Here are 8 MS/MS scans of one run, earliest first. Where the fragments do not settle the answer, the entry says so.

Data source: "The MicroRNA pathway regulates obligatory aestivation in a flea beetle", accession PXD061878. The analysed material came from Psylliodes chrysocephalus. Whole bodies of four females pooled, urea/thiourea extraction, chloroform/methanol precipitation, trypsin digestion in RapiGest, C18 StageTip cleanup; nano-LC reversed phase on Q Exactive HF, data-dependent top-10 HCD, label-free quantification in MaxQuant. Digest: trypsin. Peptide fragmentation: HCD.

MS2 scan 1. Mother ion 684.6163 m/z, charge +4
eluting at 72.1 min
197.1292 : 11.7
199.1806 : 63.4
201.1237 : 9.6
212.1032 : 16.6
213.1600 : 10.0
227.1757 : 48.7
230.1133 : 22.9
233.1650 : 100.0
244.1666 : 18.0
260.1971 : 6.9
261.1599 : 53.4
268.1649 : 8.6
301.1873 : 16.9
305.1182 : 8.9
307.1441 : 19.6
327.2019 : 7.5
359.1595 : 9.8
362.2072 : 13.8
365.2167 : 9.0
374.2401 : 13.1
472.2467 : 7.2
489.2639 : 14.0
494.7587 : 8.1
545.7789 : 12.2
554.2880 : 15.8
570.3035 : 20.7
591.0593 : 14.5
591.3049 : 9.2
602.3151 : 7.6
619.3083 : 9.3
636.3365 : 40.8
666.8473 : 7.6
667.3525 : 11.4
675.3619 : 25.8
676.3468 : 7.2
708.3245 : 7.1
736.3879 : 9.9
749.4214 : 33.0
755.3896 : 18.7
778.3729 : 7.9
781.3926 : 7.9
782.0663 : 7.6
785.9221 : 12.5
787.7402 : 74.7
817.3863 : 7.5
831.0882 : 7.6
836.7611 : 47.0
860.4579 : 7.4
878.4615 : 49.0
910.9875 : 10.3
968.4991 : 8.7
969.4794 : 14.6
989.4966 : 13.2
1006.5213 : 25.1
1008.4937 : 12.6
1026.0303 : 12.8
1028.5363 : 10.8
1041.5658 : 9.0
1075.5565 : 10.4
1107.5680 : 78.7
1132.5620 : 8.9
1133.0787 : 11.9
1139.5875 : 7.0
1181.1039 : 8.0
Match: ILFPNVDDHIVLQWERPELLC[+57.0215]K with an M+1 precursor 0.90
Fragment annotation:
| m/z | ion |
|---|---|
| 307.1441 | y2 +C[+57.0215]K |
| 736.3879 | y11++ |
| 785.9221 | y12++ +V |
| 910.9875 | y14++ +HI |
| 968.4991 | y15++ +D |
| 1026.0303 | y16++ +D |
| 1075.5565 | y17++ +V |
| 1132.5620 | y18++ +N |
| 755.3896 | y18+++ |
| 1181.1039 | y19++ +P |
| 787.7402 | y19+++ |
| 591.0593 | y19++++ |
| 836.7611 | y20+++ +F |
| 227.1757 | b2 +IL |
| 374.2401 | b3 +F |
| 1028.5363 | b17-NH3++ |
| 199.1806 | a2 |
| 591.3049 | y19++++ 13C |

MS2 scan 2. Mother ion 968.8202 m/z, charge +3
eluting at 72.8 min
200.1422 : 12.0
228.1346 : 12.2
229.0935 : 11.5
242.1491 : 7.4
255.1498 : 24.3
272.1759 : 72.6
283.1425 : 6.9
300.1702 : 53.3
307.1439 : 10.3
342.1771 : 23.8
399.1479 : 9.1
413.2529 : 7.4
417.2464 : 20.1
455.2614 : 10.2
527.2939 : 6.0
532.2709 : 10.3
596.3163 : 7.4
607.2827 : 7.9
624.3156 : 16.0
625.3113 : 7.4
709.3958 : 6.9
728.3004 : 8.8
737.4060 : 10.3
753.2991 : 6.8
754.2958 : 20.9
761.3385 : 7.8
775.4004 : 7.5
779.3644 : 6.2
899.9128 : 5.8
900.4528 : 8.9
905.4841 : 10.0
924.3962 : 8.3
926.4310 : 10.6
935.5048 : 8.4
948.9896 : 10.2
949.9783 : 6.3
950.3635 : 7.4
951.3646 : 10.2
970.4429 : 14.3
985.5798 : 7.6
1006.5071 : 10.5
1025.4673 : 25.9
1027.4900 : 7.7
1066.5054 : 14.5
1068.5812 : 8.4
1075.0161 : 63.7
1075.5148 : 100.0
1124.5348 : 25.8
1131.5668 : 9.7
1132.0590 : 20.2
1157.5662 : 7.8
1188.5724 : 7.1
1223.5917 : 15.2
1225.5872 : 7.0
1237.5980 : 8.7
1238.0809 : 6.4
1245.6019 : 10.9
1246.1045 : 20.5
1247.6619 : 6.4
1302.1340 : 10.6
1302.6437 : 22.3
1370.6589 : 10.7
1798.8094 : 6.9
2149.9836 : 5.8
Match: WLLNNLPITDTNHFVVTYNDDGNVK with an M+2 precursor 0.95
Fragment annotation:
| m/z | ion |
|---|---|
| 417.2464 | y4 |
| 532.2709 | y5 +D |
| 761.3385 | y7 +ND |
| 924.3962 | y8 +Y |
| 1025.4673 | y9 +T |
| 1124.5348 | y10 +V |
| 1223.5917 | y11 +V |
| 1370.6589 | y12 +F |
| 1075.0161 | y19++ |
| 1131.5668 | y20++ +L |
| 1188.5724 | y21++ +N |
| 1245.6019 | y22++ +N |
| 1302.1340 | y23++ +L |
| 300.1702 | b2 +WL |
| 413.2529 | b3 +L |
| 527.2939 | b4 +N |
| 1066.5054 | y19-NH3++ |
| 624.3156 | b5-NH3 |
| 737.4060 | b6-NH3 |
| 272.1759 | a2 |
| 228.1346 | int LN |
| 229.0935 | int NN |
| 342.1771 | int LNN |
| 455.2614 | int LLNN |
| 1075.5148 | y19++ 13C |
| 1132.0590 | y20++ 13C |
| 1246.1045 | y22++ 13C |
| 1302.6437 | y23++ 13C |

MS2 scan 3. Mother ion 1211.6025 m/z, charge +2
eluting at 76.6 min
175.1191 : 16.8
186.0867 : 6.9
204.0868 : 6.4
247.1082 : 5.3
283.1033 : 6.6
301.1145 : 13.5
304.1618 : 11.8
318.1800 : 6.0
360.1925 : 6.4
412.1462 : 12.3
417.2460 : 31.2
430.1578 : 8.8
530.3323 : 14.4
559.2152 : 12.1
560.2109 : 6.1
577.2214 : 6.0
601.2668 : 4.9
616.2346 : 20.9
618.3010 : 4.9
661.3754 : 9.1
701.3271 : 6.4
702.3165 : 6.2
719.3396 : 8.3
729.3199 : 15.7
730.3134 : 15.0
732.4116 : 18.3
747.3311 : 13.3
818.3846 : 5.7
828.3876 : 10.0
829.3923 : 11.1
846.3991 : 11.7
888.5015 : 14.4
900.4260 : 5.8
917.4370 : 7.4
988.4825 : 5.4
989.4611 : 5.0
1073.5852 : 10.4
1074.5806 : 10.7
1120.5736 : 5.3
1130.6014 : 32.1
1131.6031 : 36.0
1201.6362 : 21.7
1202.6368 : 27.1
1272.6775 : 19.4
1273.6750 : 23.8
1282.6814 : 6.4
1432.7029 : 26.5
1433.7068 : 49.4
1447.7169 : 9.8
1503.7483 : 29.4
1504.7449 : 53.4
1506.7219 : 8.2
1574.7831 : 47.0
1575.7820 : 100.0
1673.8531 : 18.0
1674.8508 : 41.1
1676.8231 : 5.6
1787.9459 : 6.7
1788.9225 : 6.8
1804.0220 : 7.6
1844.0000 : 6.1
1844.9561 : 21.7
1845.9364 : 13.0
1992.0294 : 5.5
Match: EDGQFGLVAAC[+57.0215]AAGGQGVAMILER with an M+2 precursor 0.90
Fragment annotation:
| m/z | ion |
|---|---|
| 175.1191 | y1 +R |
| 304.1618 | y2 +E |
| 417.2460 | y3 +L |
| 530.3323 | y4 +I |
| 661.3754 | y5 +M |
| 732.4116 | y6 +A |
| 888.5015 | y8 +GV |
| 1073.5852 | y10 +GQ |
| 1130.6014 | y11 +G |
| 1201.6362 | y12 +A |
| 1272.6775 | y13 +A |
| 1432.7029 | y14 +C[+57.0215] |
| 1503.7483 | y15 +A |
| 1574.7831 | y16 +A |
| 1673.8531 | y17 +V |
| 430.1578 | b4 |
| 577.2214 | b5 +F |
| 747.3311 | b7 +GL |
| 846.3991 | b8 +V |
| 917.4370 | b9 +A |
| 988.4825 | b10 +A |
| 412.1462 | b4-H2O |
| 559.2152 | b5-H2O |
| 616.2346 | b6-H2O |
| 729.3199 | b7-H2O |
| 730.3134 | b7-NH3 |
| 828.3876 | b8-H2O |
| 719.3396 | a7 |
| 186.0867 | int GQ |
| 301.1145 | int DGQ |
| 318.1800 | int FGL |
| 829.3923 | b8-H2O 13C |
| 1074.5806 | y10 13C |
| 1131.6031 | y11 13C |
| 1202.6368 | y12 13C |
| 1273.6750 | y13 13C |
| 1433.7068 | y14 13C |
| 1504.7449 | y15 13C |
| 1575.7820 | y16 13C |
| 1674.8508 | y17 13C |

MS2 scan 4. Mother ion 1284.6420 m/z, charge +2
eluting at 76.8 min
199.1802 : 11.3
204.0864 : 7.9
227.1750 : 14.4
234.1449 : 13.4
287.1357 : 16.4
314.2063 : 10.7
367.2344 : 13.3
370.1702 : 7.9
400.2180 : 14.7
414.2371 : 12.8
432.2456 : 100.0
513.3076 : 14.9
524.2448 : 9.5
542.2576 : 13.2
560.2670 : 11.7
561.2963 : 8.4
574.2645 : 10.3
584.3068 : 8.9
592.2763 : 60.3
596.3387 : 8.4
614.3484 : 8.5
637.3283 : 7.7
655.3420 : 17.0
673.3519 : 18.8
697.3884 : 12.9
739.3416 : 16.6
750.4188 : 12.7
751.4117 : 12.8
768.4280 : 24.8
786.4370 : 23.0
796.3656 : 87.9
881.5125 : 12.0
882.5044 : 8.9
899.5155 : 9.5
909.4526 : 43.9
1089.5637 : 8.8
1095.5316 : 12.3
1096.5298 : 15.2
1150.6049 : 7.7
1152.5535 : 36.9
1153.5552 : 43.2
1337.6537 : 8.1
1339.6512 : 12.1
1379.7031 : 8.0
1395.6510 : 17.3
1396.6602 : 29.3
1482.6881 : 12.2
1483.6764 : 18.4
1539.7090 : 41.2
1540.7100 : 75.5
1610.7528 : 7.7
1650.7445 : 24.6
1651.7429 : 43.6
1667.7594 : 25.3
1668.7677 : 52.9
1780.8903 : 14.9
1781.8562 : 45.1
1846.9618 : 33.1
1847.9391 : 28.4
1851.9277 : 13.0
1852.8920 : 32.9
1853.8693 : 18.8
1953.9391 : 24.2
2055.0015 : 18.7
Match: LLSAQTTAIQ[+0.9840]GSGWGWLGFC[+57.0215]PTSK with an M+1 precursor 0.75; alternatively LLSAQTTAIQGSGWGWLGFC[+57.0215]PTSK with an M+2 precursor 0.15
Either deamidation, or the instrument picked a heavier isotope.
Fragment annotation, assuming the first:
| m/z | ion |
|---|---|
| 234.1449 | y2 +SK |
| 432.2456 | y4 +PT |
| 592.2763 | y5 +C[+57.0215] |
| 739.3416 | y6 +F |
| 796.3656 | y7 +G |
| 909.4526 | y8 +L |
| 1095.5316 | y9 +W |
| 1152.5535 | y10 +G |
| 1395.6510 | y12 +GW |
| 1482.6881 | y13 +S |
| 1539.7090 | y14 +G |
| 1668.7677 | y15 +Q[+0.9840] |
| 1781.8562 | y16 +I |
| 1852.8920 | y17 +A |
| 1953.9391 | y18 +T |
| 2055.0015 | y19 +T |
| 227.1750 | b2 +LL |
| 314.2063 | b3 +S |
| 513.3076 | b5 +AQ |
| 614.3484 | b6 +T |
| 786.4370 | b8 +TA |
| 899.5155 | b9 +I |
| 414.2371 | y4-H2O |
| 574.2645 | y5-H2O |
| 1650.7445 | y15-H2O |
| 1651.7429 | y15-NH3 |
| 367.2344 | b4-H2O |
| 596.3387 | b6-H2O |
| 697.3884 | b7-H2O |
| 768.4280 | b8-H2O |
| 881.5125 | b9-H2O |
| 882.5044 | b9-NH3 |
| 199.1802 | a2 |
| 287.1357 | int SAQ |
| 400.2180 | int LSAQ |
| 1096.5298 | y9 13C |
| 1153.5552 | y10 13C |
| 1396.6602 | y12 13C |
| 1540.7100 | y14 13C |

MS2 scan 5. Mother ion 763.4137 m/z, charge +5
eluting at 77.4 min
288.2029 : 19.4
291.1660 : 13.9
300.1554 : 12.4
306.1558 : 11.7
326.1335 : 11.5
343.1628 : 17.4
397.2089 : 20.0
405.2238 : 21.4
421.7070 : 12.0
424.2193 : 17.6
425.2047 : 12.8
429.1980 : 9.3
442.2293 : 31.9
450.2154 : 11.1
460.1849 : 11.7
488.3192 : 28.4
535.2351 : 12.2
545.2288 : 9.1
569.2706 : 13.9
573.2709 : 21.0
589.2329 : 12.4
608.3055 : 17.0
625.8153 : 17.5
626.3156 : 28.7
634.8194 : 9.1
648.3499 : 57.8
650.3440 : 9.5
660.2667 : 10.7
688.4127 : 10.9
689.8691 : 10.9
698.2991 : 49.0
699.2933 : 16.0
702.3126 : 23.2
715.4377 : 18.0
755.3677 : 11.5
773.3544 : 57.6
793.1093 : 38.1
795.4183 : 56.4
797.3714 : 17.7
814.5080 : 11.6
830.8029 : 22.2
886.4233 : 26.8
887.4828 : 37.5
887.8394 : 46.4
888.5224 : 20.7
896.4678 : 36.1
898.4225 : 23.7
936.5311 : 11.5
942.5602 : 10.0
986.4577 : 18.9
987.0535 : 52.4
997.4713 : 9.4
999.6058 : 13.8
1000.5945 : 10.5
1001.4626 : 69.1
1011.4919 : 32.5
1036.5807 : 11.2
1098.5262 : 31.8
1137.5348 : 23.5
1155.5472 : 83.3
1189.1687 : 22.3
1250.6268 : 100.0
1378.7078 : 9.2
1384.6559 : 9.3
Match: QVDVPSFSGSFGILPAHVPTLAVLKPGVVTVYEDSGK with an M+2 precursor 0.90
Fragment annotation:
| m/z | ion |
|---|---|
| 291.1660 | y3 +SGK |
| 535.2351 | y5 +ED |
| 698.2991 | y6 +Y |
| 797.3714 | y7 +V |
| 898.4225 | y8 +T |
| 997.4713 | y9 +V |
| 1250.6268 | y12 +PGV |
| 625.8153 | y12++ |
| 1378.7078 | y13 +K |
| 689.8691 | y13++ |
| 987.0535 | y19++ |
| 1036.5807 | y20++ +V |
| 1189.1687 | y23++ +PAH |
| 793.1093 | y23+++ |
| 830.8029 | y24+++ +L |
| 936.5311 | y27+++ +FGI |
| 343.1628 | b3 +QVD |
| 442.2293 | b4 +V |
| 626.3156 | b6 +PS |
| 326.1335 | b3-NH3 |
| 424.2193 | b4-H2O |
| 425.2047 | b4-NH3 |
| 608.3055 | b6-H2O |
| 755.3677 | b7-H2O |
| 986.4577 | b10-H2O |
| 306.1558 | int PAH |
| 405.2238 | int PAHV |

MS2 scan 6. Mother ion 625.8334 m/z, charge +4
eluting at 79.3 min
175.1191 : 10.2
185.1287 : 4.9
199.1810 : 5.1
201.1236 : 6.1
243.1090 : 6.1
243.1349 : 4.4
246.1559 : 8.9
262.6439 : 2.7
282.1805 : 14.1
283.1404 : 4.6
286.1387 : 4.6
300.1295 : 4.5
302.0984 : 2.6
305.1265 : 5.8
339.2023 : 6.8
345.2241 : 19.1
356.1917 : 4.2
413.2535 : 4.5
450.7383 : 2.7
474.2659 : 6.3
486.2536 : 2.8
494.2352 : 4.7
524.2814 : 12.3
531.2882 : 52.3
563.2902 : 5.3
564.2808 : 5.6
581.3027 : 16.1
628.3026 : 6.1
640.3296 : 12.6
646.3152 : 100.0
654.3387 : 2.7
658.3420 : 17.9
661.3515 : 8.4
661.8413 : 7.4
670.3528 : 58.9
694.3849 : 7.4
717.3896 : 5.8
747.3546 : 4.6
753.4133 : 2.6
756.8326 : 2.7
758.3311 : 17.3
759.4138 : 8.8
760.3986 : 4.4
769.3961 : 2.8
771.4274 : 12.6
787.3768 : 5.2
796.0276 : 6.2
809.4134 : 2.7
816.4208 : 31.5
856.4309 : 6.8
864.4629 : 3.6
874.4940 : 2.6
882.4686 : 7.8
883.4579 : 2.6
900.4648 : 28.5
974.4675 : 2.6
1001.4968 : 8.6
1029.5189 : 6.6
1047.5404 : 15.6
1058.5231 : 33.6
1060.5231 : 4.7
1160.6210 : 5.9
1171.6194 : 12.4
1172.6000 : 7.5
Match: LGSEVTAIEFLPAIGGQGIDGEVAR with an M+1 precursor 0.99
Fragment annotation:
| m/z | ion |
|---|---|
| 175.1191 | y1 +R |
| 246.1559 | y2 +A |
| 345.2241 | y3 +V |
| 474.2659 | y4 +E |
| 531.2882 | y5 +G |
| 646.3152 | y6 +D |
| 816.4208 | y8 +GI |
| 1001.4968 | y10 +GQ |
| 1058.5231 | y11 +G |
| 670.3528 | y14++ +PAI |
| 486.2536 | b5 |
| 658.3420 | b7 +TA |
| 771.4274 | b8 +I |
| 900.4648 | b9 +E |
| 1047.5404 | b10 +F |
| 1160.6210 | b11 +L |
| 628.3026 | y6-H2O |
| 661.3515 | y14-H2O++ |
| 661.8413 | y14-NH3++ |
| 856.4309 | y17-NH3++ |
| 640.3296 | b7-H2O |
| 753.4133 | b8-H2O |
| 1029.5189 | b10-H2O |
| 185.1287 | int AI |
| 201.1236 | int VT |
| 243.1090 | int GGQ |
| 243.1349 | int IE |
| 282.1805 | int LPA |
| 286.1387 | int GID |
| 300.1295 | int GGQG |
| 302.0984 | int DGE |
| 339.2023 | int PAIG |
| 356.1917 | int IGGQ |
| 524.2814 | int PAIGGQ |

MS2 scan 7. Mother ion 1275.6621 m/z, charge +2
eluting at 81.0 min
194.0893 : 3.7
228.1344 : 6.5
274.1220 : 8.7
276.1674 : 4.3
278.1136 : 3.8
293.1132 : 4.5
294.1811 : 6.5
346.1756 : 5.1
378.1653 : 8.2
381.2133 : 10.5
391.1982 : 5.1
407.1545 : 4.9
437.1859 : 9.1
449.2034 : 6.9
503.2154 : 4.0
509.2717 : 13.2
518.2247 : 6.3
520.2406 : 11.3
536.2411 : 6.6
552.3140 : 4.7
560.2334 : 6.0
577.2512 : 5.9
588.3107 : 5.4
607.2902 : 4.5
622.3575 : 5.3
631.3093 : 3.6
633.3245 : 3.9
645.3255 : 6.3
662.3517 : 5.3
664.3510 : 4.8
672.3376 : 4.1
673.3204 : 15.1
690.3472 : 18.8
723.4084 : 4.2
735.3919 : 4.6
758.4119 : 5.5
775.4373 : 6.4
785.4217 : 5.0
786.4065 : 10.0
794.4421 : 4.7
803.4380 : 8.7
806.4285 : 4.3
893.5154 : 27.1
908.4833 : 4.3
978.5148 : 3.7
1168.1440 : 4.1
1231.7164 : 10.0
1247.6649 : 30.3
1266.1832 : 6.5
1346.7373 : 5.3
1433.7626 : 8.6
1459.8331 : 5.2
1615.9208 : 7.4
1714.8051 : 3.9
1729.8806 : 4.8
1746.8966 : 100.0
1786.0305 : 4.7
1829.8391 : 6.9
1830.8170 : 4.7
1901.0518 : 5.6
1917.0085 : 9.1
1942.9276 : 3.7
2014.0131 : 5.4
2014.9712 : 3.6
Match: LNYELGIPTDSVPLENLEYITR with an M+1 precursor 0.99
Fragment annotation:
| m/z | ion |
|---|---|
| 276.1674 | y2 +TR |
| 552.3140 | y4 +YI |
| 794.4421 | y6 +LE |
| 908.4833 | y7 +N |
| 1247.6649 | y10 +PLE |
| 1346.7373 | y11 +V |
| 1433.7626 | y12 +S |
| 1746.8966 | y15 +PTD |
| 1917.0085 | y17 +GI |
| 228.1344 | b2 +LN |
| 391.1982 | b3 +Y |
| 520.2406 | b4 +E |
| 633.3245 | b5 +L |
| 690.3472 | b6 +G |
| 803.4380 | b7 +I |
| 1729.8806 | y15-NH3 |
| 503.2154 | b4-NH3 |
| 672.3376 | b6-H2O |
| 673.3204 | b6-NH3 |
| 785.4217 | b7-H2O |
| 786.4065 | b7-NH3 |
| 662.3517 | a6 |
| 775.4373 | a7 |
| 278.1136 | int NY |
| 293.1132 | int YE |
| 407.1545 | int NYE |

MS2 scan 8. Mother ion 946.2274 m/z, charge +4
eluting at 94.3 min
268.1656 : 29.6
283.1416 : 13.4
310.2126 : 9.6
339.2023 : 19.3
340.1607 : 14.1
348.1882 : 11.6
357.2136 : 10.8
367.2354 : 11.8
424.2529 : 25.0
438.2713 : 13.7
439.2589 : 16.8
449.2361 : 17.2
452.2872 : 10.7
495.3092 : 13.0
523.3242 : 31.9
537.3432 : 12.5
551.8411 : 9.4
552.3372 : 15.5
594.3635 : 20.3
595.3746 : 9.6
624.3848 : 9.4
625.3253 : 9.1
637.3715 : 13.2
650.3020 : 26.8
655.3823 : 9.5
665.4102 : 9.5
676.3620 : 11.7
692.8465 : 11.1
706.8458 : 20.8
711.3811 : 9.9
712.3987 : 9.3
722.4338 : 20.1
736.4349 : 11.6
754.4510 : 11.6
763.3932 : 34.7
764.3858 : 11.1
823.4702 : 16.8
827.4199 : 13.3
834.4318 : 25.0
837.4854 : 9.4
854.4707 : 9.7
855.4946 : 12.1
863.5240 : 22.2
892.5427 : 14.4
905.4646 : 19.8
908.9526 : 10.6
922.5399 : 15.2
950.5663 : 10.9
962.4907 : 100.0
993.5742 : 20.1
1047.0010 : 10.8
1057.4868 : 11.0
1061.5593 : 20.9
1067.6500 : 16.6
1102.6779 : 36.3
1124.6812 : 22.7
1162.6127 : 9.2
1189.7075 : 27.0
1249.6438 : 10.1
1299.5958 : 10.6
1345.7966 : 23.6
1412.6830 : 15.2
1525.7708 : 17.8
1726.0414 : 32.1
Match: YEAESIGHAVNQLIQYFEPLVESTVGAASNLTNSK with an M+2 precursor 0.99
Fragment annotation:
| m/z | ion |
|---|---|
| 348.1882 | y3 +NSK |
| 449.2361 | y4 +T |
| 676.3620 | y6 +NL |
| 763.3932 | y7 +S |
| 834.4318 | y8 +A |
| 905.4646 | y9 +A |
| 962.4907 | y10 +G |
| 1061.5593 | y11 +V |
| 1162.6127 | y12 +T |
| 1249.6438 | y13 +S |
| 625.3253 | y13++ |
| 1057.4868 | b10 |
| 1299.5958 | b12 +NQ |
| 650.3020 | b12++ |
| 1412.6830 | b13 +L |
| 706.8458 | b13++ |
| 1525.7708 | b14 +I |
| 827.4199 | b15++ +Q |
| 908.9526 | b16++ +Y |
| 1047.0010 | b18++ +FE |
| 310.2126 | int PLV |
| 439.2589 | int EPLV |